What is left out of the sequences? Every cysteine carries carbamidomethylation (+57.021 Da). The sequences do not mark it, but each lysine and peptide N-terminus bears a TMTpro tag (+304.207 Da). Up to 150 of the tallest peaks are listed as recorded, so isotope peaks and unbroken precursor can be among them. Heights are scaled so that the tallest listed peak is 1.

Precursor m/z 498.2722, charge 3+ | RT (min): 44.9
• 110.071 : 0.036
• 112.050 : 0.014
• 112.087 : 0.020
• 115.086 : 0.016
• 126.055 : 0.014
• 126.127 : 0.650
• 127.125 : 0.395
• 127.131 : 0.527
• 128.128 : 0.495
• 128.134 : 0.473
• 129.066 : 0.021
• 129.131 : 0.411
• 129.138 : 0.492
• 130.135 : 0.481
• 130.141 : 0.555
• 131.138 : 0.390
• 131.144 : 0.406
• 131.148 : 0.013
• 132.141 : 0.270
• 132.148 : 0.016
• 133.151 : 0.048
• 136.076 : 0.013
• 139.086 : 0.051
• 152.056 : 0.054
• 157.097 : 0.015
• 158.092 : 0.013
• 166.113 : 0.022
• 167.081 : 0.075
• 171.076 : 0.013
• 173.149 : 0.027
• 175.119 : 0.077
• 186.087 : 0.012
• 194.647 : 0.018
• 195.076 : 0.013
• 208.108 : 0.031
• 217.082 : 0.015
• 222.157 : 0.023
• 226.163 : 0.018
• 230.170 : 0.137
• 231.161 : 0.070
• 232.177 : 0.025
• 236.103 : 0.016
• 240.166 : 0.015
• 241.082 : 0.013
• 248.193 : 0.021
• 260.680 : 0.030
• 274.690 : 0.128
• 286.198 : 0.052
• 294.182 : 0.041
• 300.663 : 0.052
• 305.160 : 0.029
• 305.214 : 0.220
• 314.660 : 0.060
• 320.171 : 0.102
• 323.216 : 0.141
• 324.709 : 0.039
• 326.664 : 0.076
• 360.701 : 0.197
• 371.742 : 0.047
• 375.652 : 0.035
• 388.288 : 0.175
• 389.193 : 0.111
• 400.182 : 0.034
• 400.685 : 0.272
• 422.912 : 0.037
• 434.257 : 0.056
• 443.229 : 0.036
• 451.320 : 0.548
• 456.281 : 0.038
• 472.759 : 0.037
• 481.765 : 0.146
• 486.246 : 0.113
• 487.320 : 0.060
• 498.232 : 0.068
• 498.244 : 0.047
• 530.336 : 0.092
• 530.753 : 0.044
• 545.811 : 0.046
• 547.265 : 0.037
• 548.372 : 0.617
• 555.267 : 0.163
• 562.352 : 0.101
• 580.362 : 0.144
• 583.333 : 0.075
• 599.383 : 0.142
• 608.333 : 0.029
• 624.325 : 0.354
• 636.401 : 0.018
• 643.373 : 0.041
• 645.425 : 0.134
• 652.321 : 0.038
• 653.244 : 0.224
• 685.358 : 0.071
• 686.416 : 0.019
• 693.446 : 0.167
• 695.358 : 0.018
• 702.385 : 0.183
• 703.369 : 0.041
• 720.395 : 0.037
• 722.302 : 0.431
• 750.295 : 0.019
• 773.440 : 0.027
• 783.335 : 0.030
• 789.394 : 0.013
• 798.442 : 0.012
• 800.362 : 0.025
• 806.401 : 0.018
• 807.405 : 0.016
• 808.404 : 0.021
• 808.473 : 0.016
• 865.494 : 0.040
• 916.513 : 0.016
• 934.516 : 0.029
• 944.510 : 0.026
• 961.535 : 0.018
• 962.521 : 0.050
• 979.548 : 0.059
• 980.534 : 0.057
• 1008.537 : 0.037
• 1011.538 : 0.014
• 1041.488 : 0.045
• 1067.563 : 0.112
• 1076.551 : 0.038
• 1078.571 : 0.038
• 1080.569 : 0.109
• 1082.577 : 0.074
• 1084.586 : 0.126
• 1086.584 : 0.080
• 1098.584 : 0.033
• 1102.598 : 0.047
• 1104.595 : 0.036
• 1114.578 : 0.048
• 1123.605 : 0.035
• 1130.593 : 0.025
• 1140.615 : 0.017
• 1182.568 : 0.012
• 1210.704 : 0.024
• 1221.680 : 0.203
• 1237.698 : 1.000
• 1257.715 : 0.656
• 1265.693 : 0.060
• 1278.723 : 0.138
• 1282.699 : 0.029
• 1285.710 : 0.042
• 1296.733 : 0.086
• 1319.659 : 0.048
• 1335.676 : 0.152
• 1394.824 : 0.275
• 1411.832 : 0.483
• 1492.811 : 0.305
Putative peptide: RS[+79.9663]GDLEK, 99%
Modified residues: phosphorylation on S2 | Chemical formula: C48[13C]14H108N13[15N]4O22P | Monoisotopic mass: 1491.7944 Da | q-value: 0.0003 | Protein match: Splicing factor, arginine/serine-rich 19 (Scaf1, Q5U4C3) | Observed mass: 1491.795 Da
Matched peaks:
immonium R-NH3 112.087
reporter 126.127
reporter 127.125
reporter 127.131
reporter 128.128
reporter 128.134
reporter 129.131
reporter 129.138
reporter 130.135
reporter 130.141
reporter 131.138
reporter 131.144
reporter 131.148
reporter 132.141
reporter 132.148
reporter 133.151
y1²⁺ 226.163
b1²⁺ 231.161
b3-H3PO4²⁺ 294.182
intact tag 305.214
b2²⁺ 314.660
b4²⁺ 400.685
y1 451.320
b6-H3PO4²⁺ 472.759
b2-H3PO4 530.336
y2-H2O 562.352
y2 580.362
y3 693.446
b4-H3PO4 702.385
b4-NH3 783.335
b4 800.362
y4 808.473
y5 865.494
y6-H3PO4 934.516
b6-H3PO4 944.510

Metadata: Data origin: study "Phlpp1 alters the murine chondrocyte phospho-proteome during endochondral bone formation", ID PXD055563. The sample was taken from Mus musculus. Sample conditions: material: chondrocytes; extract: phosphopeptide enriched (Fe-NTA); fraction: 04. Digested with trypsin. Spectra were acquired on Orbitrap Fusion Lumos.